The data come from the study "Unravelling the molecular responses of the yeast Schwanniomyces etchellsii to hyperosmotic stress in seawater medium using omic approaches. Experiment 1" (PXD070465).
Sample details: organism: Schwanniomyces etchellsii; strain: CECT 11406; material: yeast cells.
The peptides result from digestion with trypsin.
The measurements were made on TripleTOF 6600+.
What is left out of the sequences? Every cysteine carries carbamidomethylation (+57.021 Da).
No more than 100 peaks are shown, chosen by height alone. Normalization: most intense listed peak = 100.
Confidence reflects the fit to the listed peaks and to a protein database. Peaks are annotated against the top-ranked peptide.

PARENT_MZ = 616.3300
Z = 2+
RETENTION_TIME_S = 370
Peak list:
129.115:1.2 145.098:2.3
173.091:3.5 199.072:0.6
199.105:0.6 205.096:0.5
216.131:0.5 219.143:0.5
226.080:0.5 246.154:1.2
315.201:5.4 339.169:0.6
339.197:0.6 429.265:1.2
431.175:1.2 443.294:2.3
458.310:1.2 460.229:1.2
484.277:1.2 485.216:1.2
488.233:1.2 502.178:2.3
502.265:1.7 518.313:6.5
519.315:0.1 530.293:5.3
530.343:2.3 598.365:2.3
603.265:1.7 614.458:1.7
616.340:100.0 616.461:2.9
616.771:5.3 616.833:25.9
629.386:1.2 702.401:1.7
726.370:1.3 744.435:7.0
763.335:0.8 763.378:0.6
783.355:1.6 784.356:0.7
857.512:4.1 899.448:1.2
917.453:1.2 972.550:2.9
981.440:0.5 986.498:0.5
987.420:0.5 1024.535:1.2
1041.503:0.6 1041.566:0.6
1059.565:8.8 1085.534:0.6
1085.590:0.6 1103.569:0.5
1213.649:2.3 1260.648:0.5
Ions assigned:
m/z 315.201: y3 +PAK
m/z 443.294: y4 +K
m/z 629.386: y6 +VS
m/z 744.435: y7 +D
m/z 857.512: y8 +L
m/z 429.265: y8++
m/z 972.550: y9 +D
m/z 1059.565: y10 +S
m/z 530.293: y10++
m/z 173.091: b2 +TA
m/z 488.233: b5 +SDL
m/z 603.265: b6 +D
m/z 917.453: b9 +VSK
m/z 1085.534: b11 +PA
m/z 1041.566: y10-H2O
m/z 899.448: b9-H2O
m/z 145.098: a2
m/z 431.175: internal-SDLD
Plausible peptides:
#1 TASDLDVSKPAK (confident)
Elemental formula: C52H90N14O20
Theoretical neutral mass: 1230.6456 Da
Error: -0.1 ppm
Intensity explained: 23%
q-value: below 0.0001
Observed mass: 1230.645 Da